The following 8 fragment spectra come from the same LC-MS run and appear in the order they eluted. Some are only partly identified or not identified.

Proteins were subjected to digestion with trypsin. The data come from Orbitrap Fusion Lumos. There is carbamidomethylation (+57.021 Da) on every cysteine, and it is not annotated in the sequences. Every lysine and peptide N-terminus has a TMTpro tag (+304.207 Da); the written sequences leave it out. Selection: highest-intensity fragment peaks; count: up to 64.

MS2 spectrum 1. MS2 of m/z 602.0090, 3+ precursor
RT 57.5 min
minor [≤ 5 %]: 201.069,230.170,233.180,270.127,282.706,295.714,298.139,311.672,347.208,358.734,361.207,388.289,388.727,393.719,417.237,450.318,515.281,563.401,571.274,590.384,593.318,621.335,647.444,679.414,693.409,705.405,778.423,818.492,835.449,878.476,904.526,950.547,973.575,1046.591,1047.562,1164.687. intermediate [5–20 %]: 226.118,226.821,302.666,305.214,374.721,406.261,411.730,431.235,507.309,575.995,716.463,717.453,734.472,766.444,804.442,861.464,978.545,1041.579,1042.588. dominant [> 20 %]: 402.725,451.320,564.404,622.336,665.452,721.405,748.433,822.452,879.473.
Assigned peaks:
451.320  y1
564.404  y2
282.706  y2^2
665.452  y3
406.261  b1
507.309  b2
622.336  b3
721.405  b4
822.452  b5
879.473  b6
978.545  b7
647.444  y3-H2O
804.442  b5-H2O
861.464  b6-H2O
693.409  a4
950.547  a7
305.214  intact tag
First choice: TTDVTGVCTLK at M+1, probability 99%
Bond coverage: 10 of 10
Protein's organism: Bdellovibrio bacteriovorus
Order taken from the database: none

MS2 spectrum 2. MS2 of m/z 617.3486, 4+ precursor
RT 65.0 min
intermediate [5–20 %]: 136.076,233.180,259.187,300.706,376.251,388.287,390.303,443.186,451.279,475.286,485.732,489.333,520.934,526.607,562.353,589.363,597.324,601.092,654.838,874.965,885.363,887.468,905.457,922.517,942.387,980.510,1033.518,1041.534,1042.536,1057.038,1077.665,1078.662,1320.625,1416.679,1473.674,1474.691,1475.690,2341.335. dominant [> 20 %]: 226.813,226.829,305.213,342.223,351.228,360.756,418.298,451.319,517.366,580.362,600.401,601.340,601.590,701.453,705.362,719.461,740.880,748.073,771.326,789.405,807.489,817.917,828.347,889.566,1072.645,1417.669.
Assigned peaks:
451.319  y1
580.362  y2
807.489  y4
922.517  y5
597.324  y7^2
654.838  y8^2
705.362  y9^2
740.880  y10^2
789.405  y11^2
526.607  y11^3
817.917  y12^2
418.298  b1
517.366  b2
719.461  b4
889.566  b6
887.468  b14^2
562.353  y2-H2O
600.401  b3-H2O
701.453  b4-H2O
390.303  a1
305.213  intact tag
First choice: IVTTLGPATDRDN(deam)NLEK, probability 95%
Bond coverage: 14 of 16
Order taken from the database: R11-D12

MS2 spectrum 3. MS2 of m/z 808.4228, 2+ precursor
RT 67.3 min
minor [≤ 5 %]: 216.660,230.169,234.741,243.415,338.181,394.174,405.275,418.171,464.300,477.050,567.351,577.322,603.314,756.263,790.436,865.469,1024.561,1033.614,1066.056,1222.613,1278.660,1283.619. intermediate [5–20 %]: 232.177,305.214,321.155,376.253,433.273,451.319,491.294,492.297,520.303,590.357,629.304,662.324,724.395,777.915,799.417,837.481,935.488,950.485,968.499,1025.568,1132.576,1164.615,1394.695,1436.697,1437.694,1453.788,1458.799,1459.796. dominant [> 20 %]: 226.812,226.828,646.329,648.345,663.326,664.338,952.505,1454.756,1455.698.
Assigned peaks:
338.181  y2
664.338  y5
433.273  b1
520.303  b2
577.322  b3
724.395  b4
837.481  b5
952.505  b6
1164.615  b8
1278.660  b9
321.155  y2-NH3
935.488  b6-NH3
405.275  a1
799.417  precursor-H2O^2
305.214  intact tag
First choice: QSGFLDP(ox)VNYR, probability 70%; or other, probability 30%

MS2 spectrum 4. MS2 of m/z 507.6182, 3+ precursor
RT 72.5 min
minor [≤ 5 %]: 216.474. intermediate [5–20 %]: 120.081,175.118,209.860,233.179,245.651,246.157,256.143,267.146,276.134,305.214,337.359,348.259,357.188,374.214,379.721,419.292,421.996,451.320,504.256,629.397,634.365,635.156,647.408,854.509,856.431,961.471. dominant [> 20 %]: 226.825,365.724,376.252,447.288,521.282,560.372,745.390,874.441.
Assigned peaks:
175.118  y1
246.157  y2
374.214  y3
521.282  y4
634.365  y5
874.441  y7
961.471  y8
376.252  b1
447.288  b2
560.372  b3
647.408  b4
357.188  y3-NH3
504.256  y4-NH3
856.431  y7-H2O
629.397  b4-H2O
348.259  a1
419.292  a2
276.134  internal-FQ
120.081  imm F
305.214  intact tag
First choice: AALSE(-h2o)ELFQAR, probability 50%; or AALSEE(-h2o)LFQAR, probability 40%
Localization is not certain.
Protein's organism: Bdellovibrio bacteriovorus

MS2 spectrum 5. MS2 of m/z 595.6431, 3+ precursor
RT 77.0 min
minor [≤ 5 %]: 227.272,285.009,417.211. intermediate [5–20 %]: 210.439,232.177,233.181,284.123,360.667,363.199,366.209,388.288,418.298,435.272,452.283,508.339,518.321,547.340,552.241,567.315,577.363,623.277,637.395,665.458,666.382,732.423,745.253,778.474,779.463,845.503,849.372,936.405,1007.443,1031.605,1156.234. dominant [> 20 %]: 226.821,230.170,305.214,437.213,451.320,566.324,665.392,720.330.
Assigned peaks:
437.213  y3
552.241  y4
623.277  y5
720.330  y6
360.667  y6^2
849.372  y7
936.405  y8
1007.443  y9
452.283  b1
566.324  b2
665.392  b3
778.474  b4
637.395  a3
284.123  internal-PAD
305.214  intact tag
First choice: FNVLASQ(deam)PADFDR, probability 99%
Bond coverage: 10 of 12
Order taken from the database: F11-R13

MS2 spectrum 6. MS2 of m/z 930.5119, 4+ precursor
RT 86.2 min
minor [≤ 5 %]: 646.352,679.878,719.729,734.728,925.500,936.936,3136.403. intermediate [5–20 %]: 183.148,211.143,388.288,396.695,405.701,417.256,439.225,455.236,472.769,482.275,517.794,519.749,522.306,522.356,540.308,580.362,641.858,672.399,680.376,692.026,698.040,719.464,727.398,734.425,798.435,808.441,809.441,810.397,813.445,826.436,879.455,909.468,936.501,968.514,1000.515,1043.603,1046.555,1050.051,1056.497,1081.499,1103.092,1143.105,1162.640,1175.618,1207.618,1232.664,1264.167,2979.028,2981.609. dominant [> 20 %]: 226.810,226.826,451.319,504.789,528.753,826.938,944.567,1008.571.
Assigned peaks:
451.319  y1
580.362  y2
727.398  y3
798.435  y4
1008.571  y6
504.789  y6^2
540.308  y7^2
1056.497  b7
879.455  b11^2
1000.515  b13^2
1050.051  b14^2
1143.105  b16^2
1207.618  b17^2
1264.167  b18^2
944.567  y6-CH4SO
First choice: AGTEM(diox)VMPGDKIEVSVELIAPIAM(ox)EK, probability 55%; or AGTEMVM(diox)PGDKIEVSVELIAPIAM(ox)EK, probability 35%; or other, probability 10%
Localization is not certain.
Protein's organism: Bdellovibrio bacteriovorus

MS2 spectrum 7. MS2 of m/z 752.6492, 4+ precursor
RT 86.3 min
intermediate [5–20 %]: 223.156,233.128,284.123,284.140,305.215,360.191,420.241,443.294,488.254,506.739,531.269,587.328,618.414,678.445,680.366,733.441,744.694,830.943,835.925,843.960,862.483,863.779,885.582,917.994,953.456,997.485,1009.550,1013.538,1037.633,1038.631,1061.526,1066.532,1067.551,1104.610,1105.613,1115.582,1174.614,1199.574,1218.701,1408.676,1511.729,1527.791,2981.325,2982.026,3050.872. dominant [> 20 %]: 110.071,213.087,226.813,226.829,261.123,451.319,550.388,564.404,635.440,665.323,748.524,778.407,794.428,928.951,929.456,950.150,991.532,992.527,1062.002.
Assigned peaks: nothing assigned
First choice: no confident match

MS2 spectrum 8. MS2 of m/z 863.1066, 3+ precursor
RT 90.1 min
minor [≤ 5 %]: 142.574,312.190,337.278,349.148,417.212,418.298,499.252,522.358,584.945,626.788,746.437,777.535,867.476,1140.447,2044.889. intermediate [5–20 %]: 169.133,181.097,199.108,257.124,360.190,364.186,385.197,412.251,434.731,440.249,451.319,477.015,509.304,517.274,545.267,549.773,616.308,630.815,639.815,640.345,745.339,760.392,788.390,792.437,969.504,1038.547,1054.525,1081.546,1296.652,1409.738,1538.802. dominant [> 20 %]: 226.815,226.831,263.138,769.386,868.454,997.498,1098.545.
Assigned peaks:
263.138  y2
364.186  y3
509.304  b2
640.345  b3
769.386  b4
868.454  b5
997.498  b6
1098.545  b7
1296.652  b9
1409.738  b10
417.212  y4-H2O
616.308  y7-H2O
969.504  a6
181.097  internal-TP-H2O
199.108  internal-TP
257.124  internal-GGAA
312.190  internal-PTL
349.148  internal-YGGA
360.190  internal-PVY
440.249  internal-PTLQ
545.267  internal-PVYGGA
First choice: GFMEVETPTLQPVYGGAAATPF, probability 90%
Bond coverage: 10 of 21
Protein's organism: Bdellovibrio bacteriovorus
Order taken from the database: G1-F2, P8-T9, Q11-A19, P21-F22